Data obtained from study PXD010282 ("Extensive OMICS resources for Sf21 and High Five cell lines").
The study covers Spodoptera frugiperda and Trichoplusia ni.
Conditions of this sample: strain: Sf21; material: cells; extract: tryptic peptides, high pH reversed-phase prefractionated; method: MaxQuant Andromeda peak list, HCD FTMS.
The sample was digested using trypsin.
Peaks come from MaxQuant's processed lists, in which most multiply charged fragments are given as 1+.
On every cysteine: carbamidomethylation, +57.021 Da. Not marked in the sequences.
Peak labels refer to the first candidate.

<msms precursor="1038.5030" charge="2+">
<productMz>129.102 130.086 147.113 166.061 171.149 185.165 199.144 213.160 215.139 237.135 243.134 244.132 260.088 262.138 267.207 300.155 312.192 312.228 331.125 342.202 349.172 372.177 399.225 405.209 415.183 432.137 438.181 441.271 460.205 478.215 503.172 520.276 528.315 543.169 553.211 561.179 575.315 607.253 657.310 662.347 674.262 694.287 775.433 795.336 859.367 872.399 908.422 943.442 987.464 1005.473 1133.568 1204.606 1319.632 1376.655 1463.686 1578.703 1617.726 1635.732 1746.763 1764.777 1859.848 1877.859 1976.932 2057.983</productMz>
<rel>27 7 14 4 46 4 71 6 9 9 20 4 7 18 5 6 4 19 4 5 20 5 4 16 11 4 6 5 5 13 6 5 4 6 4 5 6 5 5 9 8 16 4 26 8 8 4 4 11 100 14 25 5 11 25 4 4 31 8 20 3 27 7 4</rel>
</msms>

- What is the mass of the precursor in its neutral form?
  The calculation (m/z − 1.00728) × 2 returns 2074.991 Da.

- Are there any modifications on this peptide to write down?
  None.

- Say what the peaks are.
  1005.47 = y9+, 199.14 = b2+, 171.15 = a2+, 1635.73 = y16+, 1877.86 = y18+, 129.10 = y1-H2O+, 795.34 = y7+, 1204.61 = y11+, 1463.69 = y14+, 1764.78 = y17+, 349.17 = y3+, 243.13 = int. LE, 312.23 = b3+, 262.14 = y2+, 694.29 = y6+, 1133.57 = y10+, 147.11 = y1+, 478.22 = y4+, 987.46 = y9-H2O+, 1376.66 = y13+, 415.18 = int. LEGD, 215.14 = int. IT, 872.40 = b9+, 1746.76 = y17-H2O+, 130.09 = y1-NH3+, 260.09 = int. GDS, 1976.93 = y19+, 300.16 = int. LEG, 213.16 = int. VL, 460.21 = y4-H2O+, 607.25 = y5+, 657.31 = int. PITSEE, 441.27 = b4+, 1319.63 = y12+, 342.20 = int. VLE, 1578.70 = y15+, 1617.73 = y16-H2O+, 312.19 = int. PIT, 943.44 = b10+, 908.42 = y8+, 331.13 = int. SGDA, 399.23 = int. VLEG, 185.17 = int. VL-CO, 244.13 = y2-H2O+, 1859.85 = y18-H2O+

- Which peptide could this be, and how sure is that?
  VVLEGDSGDAKPITSEESDK
Assignment confidence: 99%

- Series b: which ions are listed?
  b2, b3, b4, b9 and b10.

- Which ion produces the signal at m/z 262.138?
  At m/z 262.138 the ion is y2+, which denotes the last 2 residues (DK), charge 1+.